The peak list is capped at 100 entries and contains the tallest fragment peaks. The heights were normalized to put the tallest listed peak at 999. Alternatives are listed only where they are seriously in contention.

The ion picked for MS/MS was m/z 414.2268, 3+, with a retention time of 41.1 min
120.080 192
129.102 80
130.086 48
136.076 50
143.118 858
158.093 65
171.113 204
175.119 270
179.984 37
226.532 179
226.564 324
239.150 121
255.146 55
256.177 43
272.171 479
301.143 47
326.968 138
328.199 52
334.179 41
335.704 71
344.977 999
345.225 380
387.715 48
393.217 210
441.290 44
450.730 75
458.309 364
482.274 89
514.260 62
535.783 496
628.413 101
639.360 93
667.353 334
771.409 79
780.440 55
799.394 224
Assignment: GLGLDDRLEPR [high, 99%]
Formula: C52H89N17O18
Explained intensity: 41%
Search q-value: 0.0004
Stretches of unproven order: G1-L2, G3-L4, R7-E9
Assignments: a2 = 143.118 | y1-NH3 = 158.093 | b2 = 171.113 | y1 = 175.119 | y2-NH3 = 255.146 | y2 = 272.171 | y5++ = 335.704 | y6++ = 393.217 | y7++ = 450.730 | internal DRLE = 514.260 | y9++ = 535.783
Probable co-eluting peptide: VRPEQGLLGLR, 3+, precursor 413.25. Ions: b2 = 256.177 | y3 = 345.225 | y4 = 458.309 | b4 = 482.274 | y6 = 628.413 | b6 = 667.353 | b7 = 780.440

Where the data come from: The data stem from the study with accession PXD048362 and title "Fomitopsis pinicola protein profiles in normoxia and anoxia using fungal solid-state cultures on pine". Sampled organism(s): Fomitopsis pinicola. Digest: trypsin. For these measurements the instrument was Orbitrap Exploris 480.